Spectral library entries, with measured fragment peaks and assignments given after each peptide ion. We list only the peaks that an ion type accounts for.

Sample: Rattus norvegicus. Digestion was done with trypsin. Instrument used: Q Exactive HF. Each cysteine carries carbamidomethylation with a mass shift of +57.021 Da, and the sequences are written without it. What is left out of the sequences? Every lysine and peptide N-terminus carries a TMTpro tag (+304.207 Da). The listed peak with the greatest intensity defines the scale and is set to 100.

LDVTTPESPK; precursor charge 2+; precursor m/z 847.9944
305.214,13 <intact tag>
390.303,5 <a1>
418.298,14 <b1>
451.320,11 <y1>
533.325,34 <b2>
548.373,45 <y2>
604.399,3 <a3>
632.394,18 <b3>
635.405,20 <y3>
715.431,5 <b4-H2O>
733.442,21 <b4>
764.448,3 <y4>
806.495,4 <a5>
834.489,30 <b5>
861.500,63 <y5>
962.548,12 <y6>
1060.585,12 <b7>
1063.596,12 <y7>
1147.617,12 <b8>
1162.665,9 <y8>
1277.691,6 <y9>
1694.980,100 <precursor>
Est. probability: 99%